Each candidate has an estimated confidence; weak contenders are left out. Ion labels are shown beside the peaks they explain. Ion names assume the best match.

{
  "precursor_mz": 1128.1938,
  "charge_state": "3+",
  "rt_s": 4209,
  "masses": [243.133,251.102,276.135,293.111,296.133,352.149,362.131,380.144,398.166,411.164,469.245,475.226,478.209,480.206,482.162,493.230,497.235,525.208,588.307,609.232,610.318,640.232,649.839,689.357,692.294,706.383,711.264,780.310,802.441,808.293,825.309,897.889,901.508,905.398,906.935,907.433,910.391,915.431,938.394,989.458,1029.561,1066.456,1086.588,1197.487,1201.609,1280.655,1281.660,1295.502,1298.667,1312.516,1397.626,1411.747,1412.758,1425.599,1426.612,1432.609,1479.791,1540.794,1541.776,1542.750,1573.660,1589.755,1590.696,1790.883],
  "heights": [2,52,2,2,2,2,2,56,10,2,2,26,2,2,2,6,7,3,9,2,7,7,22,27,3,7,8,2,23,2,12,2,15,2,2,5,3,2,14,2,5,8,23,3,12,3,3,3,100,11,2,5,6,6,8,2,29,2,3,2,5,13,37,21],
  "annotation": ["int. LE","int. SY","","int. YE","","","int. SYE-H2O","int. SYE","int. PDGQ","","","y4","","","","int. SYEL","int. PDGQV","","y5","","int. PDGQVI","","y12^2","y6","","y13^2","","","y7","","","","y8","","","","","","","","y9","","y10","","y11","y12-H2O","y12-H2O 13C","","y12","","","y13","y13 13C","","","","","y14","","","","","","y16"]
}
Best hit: [Acetyl]-EQEMATAASSSSLEKSYELPDGQVITIGNER
Certainty: 90%
Monoisotopic mass: 3381.5882 Da
Explained intensity: 68%
Bond coverage: 12 of 30
Precursor neutral mass: 3381.560 Da
Order not shown by the fragments: E1-K15, S16-Y17, G28-R31

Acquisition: The sample was taken from Homo sapiens. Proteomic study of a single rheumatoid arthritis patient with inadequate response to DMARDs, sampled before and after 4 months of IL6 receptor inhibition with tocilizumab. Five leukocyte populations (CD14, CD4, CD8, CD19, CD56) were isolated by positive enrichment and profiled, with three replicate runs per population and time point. Sample details: clinical group: rheumatoid arthritis; material: CD14+ monocytes; treatment: tocilizumab; time: 4 months; method: LC-MS/MS Q Exactive. Fragmentation = HCD.